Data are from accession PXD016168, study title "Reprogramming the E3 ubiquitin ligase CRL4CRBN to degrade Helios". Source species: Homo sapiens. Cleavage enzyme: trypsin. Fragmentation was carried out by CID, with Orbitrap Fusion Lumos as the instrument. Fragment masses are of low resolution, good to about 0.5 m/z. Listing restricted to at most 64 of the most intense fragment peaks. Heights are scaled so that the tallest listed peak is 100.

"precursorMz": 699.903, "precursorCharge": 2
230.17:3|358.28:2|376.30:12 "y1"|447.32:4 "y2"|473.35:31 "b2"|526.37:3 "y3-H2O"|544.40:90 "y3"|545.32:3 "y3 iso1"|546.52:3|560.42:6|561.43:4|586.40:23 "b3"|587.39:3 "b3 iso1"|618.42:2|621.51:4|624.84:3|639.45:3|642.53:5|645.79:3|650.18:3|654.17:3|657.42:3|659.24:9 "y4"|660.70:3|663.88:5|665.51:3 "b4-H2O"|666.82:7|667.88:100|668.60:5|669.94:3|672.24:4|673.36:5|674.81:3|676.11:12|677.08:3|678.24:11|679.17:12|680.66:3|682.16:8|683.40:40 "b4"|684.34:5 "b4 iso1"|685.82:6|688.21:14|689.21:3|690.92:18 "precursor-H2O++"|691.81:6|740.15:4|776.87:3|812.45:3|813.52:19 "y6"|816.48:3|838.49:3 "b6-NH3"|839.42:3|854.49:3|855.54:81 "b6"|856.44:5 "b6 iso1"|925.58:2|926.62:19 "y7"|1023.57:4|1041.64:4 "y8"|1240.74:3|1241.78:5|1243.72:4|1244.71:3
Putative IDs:
#1 (tmt)-QDLPGDPAK(tmt): near certain
PTMs: a TMT 6/10/11-plex tag on the N-terminus and a TMT 6/10/11-plex tag on K9 | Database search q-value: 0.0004 | Protein: Mitochondrial protein C2orf69 (C2orf69, Q8N8R5) | Location: 84-92 | Species: Homo sapiens | Precursor neutral mass: 1397.791 Da | Order taken from the database: none